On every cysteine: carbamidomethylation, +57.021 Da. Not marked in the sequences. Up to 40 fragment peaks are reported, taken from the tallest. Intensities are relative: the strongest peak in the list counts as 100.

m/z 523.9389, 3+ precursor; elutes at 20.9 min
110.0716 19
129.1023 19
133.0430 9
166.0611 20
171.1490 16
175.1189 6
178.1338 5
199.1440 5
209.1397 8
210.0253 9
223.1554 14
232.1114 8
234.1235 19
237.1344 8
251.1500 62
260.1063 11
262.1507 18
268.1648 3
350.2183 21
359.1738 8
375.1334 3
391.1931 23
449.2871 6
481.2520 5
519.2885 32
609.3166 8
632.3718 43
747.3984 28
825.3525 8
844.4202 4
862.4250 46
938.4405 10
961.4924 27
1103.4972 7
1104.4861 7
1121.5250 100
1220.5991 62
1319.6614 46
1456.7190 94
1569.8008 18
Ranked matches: {"LHVVCVDDLKESR": "99%"}
Theoretical neutral mass: 1568.7981 Da; Precursor mass error: -2.0 ppm; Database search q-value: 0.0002; Neutral mass: 1568.795 Da; Stretches of unproven order: none
Fragment assignments:
  110.07 imm H
  133.04 imm C(cam)
  171.15 int VV-CO
  175.12 y1
  199.14 int VV
  209.14 int HV-CO
  223.16 a2
  232.11 int VC-CO
  237.13 int HV
  251.15 b2
  260.11 int VC
  262.15 y2
  350.22 b3
  359.17 int VVC
  375.13 int CVD
  391.19 y3
  449.29 b4
  481.25 y8(2+)
  519.29 y4
  609.32 b5
  632.37 y5
  747.40 y6
  844.42 y7-H2O
  862.43 y7
  938.44 b8
  961.49 y8
  1121.53 y9
  1220.60 y10
  1319.66 y11
  1456.72 y12
  1569.80 prec

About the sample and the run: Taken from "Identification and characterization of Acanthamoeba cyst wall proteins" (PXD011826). Organism: Acanthamoeba castellanii str. Neff. Sample details: strain: Neff; material: purified mature cyst walls. Enzymatic digestion was performed using trypsin.